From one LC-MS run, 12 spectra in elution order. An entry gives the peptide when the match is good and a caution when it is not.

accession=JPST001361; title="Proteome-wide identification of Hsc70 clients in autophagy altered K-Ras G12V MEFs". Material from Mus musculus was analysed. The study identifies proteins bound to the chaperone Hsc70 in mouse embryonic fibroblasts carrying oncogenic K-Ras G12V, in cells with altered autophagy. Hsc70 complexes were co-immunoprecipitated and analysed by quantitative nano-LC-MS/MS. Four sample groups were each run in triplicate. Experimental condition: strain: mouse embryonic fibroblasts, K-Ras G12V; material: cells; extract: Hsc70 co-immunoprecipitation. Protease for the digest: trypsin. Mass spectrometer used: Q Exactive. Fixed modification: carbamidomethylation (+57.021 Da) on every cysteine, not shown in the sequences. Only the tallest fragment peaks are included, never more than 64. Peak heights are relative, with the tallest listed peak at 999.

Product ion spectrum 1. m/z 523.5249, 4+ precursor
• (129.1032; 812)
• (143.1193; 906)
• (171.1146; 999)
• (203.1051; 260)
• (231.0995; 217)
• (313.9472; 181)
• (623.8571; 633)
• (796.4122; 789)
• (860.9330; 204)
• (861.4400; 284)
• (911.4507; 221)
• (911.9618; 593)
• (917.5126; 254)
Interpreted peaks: 171.1146 = b2 | 143.1193 = a2 | 129.1032 = y1-H2O | 796.4122 = y15²⁺ | 623.8571 = y12²⁺ | 861.4400 = y16²⁺+i | 203.1051 = int(TE-CO) | 911.4507 = y17²⁺ | 231.0995 = int(TE) | 860.9330 = y16²⁺
Sequence: VAVTEGCQPSRVHAQGPGLK (high, 90%)
Precursor error: +0.7 ppm
Bonds covered: 5 of 19
From protein: Filamin-B (Flnb, Q80X90)
Protein positions: 1320-1339

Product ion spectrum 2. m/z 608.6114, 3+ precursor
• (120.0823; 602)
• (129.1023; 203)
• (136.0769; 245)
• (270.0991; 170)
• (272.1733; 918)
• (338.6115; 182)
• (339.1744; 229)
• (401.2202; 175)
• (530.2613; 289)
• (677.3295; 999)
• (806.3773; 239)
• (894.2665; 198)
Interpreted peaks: 677.3295 = y5 | 272.1733 = y2 | 120.0823 = imm(F) | 530.2613 = y4 | 136.0769 = imm(Y) | 806.3773 = y6 | 339.1744 = y5²⁺ | 401.2202 = y3
Sequence: VSHQGYGSTTEFEEPR (high, 90%)
Precursor error: +0.1 ppm
Bonds covered: 5 of 15
From protein: Alpha-2-macroglobulin receptor-associated protein (Lrpap1, P55302)
Protein positions: 244-259

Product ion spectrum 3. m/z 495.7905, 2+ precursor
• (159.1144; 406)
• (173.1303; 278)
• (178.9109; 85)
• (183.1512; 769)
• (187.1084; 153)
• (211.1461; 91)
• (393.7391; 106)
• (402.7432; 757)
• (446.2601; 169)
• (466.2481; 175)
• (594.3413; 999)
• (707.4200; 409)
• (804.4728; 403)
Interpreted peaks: 594.3413 = y5 | 183.1512 = int(PL-CO) | 402.7432 = y7²⁺ | 707.4200 = y6 | 159.1144 = a2 | 804.4728 = y7 | 446.2601 = y8²⁺ | 187.1084 = b2 | 393.7391 = y7-H2O²⁺ | 211.1461 = int(PL)
Sequence: VSPLSFGRK (very high, 99%)
Precursor error: +0.6 ppm
Bonds covered: 4 of 8
From protein: Caveolae-associated protein 2 (Cavin2, Q63918)
Protein positions: 292-300

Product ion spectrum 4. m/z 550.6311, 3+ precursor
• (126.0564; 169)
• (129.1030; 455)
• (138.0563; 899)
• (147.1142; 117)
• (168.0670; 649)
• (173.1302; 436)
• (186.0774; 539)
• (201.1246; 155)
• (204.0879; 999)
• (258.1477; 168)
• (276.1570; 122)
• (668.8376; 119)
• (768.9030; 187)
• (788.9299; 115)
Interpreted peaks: 129.1030 = y1-H2O | 173.1302 = a2 | 768.9030 = y13²⁺ | 258.1477 = y2-H2O | 201.1246 = b2 | 276.1570 = y2 | 668.8376 = y11²⁺ | 147.1142 = y1
Sequence: LSLSTKLKQMEDEK (high, 90%)
Precursor error: +0.5 ppm
Bonds covered: 5 of 13
From protein: Myosin-9 (Myh9, Q8VDD5)
Protein positions: 1325-1338

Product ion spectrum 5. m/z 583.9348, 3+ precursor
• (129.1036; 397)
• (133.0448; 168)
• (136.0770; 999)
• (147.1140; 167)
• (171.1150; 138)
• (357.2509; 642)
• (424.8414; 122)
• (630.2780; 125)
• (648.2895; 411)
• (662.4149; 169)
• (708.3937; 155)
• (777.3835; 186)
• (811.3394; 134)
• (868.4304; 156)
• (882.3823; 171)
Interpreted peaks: 136.0770 = imm(Y) | 357.2509 = y3 | 648.2895 = b6 | 129.1036 = y1-H2O | 882.3823 = b8 | 133.0448 = imm(C(cam)) | 147.1140 = y1 | 868.4304 = y7 | 708.3937 = y6 | 811.3394 = b7 | 630.2780 = b6-H2O
Sequence: SRMDGTYACSYTPLK (high, 90%)
Precursor error: -2.1 ppm
Bonds covered: 6 of 14
From protein: Filamin-B (Flnb, Q80X90)
Protein positions: 698-712

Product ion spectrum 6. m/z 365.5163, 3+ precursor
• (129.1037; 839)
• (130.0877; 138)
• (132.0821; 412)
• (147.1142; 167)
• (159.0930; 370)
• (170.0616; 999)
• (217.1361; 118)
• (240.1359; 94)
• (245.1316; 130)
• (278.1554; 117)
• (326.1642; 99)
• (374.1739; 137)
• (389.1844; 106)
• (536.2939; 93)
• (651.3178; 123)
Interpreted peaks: 129.1037 = b2²⁺ | 147.1142 = y1 | 130.0877 = y1-NH3 | 278.1554 = y2
Sequence: KKGDDCLMK (high, 90%)
Precursor error: +1.0 ppm
Bonds covered: 3 of 8
From protein: Serine/threonine-protein kinase H1 (Pskh1, Q91YA2)
Protein positions: 247-255

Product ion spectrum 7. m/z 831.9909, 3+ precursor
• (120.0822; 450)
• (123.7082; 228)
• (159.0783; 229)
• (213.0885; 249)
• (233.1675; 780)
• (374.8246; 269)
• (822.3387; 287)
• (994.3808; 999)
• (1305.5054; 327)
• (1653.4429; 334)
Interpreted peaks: 994.3808 = y8 | 1305.5054 = y11 | 822.3387 = y6 | 213.0885 = int(DP) | 159.0783 = a2
Sequence: DANEELNCQDPDVGDMEEEER (low, 60%); else none of these (low, 40%)

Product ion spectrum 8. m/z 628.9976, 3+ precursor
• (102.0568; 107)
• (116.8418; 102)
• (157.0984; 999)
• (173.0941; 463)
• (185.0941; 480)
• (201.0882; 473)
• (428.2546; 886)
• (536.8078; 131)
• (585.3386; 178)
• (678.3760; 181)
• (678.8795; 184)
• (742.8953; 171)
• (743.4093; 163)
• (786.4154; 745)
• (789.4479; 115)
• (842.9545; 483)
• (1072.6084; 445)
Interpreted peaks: 786.4154 = y13²⁺ | 842.9545 = y14²⁺ | 201.0882 = b2 | 173.0941 = a2 | 678.8795 = y11²⁺+i | 678.3760 = y11²⁺ | 742.8953 = y12²⁺ | 102.0568 = imm(E)
Sequence: AELSEGQVRQLEEQLR (high, 90%)
Precursor error: +0.5 ppm
Bonds covered: 4 of 15
From protein: Tropomyosin 1, alpha (Tpm1, Q8BP43)
Protein positions: 183-198

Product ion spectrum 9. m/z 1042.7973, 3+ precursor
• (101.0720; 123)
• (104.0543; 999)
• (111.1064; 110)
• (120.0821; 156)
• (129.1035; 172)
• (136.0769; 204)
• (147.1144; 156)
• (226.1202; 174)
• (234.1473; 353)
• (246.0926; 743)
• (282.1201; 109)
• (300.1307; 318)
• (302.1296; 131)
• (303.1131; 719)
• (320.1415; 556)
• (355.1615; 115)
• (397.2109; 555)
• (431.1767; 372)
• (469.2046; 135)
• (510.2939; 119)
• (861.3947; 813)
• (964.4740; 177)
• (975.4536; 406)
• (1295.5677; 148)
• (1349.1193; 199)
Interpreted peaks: 104.0543 = imm(M) | 861.3947 = y15²⁺ | 246.0926 = b2 | 303.1131 = b3 | 397.2109 = y3 | 431.1767 = b4 | 234.1473 = y2 | 300.1307 = int(NGQ) | 136.0769 = imm(Y) | 964.4740 = y8 | 226.1202 = int(QP) | 129.1035 = y1-H2O | 120.0821 = imm(F) | 147.1144 = y1 | 1295.5677 = y11 | 469.2046 = int(PQEN) | 101.0720 = imm(Q) | 510.2939 = y4 | 355.1615 = int(PQE)
Sequence: MNGQPQENYKNTPPTMDTDGSYFLYSK (high, 90%)
Precursor error: -1.5 ppm
Bonds covered: 10 of 26

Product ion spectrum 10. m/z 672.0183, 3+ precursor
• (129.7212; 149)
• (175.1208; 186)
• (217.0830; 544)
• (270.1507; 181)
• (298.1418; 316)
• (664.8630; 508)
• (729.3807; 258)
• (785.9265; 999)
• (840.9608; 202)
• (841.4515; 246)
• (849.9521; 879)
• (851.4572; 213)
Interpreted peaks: 785.9265 = y13²⁺ | 849.9521 = y14²⁺ | 217.0830 = b2 | 664.8630 = y11²⁺ | 298.1418 = b3-H2O | 729.3807 = y12²⁺ | 841.4515 = y14-NH3²⁺ | 840.9608 = y14-H2O²⁺ | 175.1208 = y1
Sequence: DTVQLETLELPQGCVRR (high, 90%)
Precursor error: +0.9 ppm
Bonds covered: 6 of 16
From protein: Peptidyl-prolyl cis-trans isomerase FKBP10 (Fkbp10, Q61576)
Protein positions: 265-281

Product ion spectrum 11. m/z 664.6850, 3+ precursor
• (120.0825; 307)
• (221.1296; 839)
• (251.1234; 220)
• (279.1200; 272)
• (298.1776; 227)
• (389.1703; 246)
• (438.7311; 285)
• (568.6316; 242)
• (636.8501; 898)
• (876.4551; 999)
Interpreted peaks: 876.4551 = y9 | 636.8501 = y13²⁺ | 120.0825 = imm(F) | 438.7311 = y9²⁺ | 389.1703 = b4 | 298.1776 = int(PSL)
Sequence: (ac)-TTSGALFPSLVPGSRGSSTK (low, 60%); else none of these (low, 40%)

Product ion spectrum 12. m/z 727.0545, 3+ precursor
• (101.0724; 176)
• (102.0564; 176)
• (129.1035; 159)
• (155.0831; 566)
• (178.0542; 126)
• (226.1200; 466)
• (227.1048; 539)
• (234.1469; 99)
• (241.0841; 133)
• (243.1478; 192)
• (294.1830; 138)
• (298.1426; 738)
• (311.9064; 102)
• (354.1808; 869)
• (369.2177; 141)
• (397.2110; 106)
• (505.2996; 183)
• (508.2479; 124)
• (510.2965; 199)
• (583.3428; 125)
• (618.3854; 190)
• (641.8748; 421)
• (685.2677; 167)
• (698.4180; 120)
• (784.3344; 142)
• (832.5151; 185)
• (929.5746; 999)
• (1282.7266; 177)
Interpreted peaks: 929.5746 = y9 | 354.1808 = int(PGAQ) | 298.1426 = int(PEA) | 226.1200 = int(PGA) | 641.8748 = y13²⁺ | 510.2965 = int(PEAVL) | 618.3854 = y6 | 832.5151 = y8 | 505.2996 = y5 | 1282.7266 = y13 | 101.0724 = imm(Q) | 102.0564 = a1 | 685.2677 = b6 | 129.1035 = y1-H2O | 784.3344 = b7 | 241.0841 = b2-H2O | 583.3428 = int(PTLISA) | 698.4180 = y14²⁺ | 397.2110 = int(PEAV) | 234.1469 = y2
Sequence: EEEPEAVLPGAQPTLISAISK (high, 90%)
Precursor error: -0.1 ppm
Bonds covered: 8 of 20
From protein: Fatty acid synthase (Fasn, P19096)
Protein positions: 1851-1871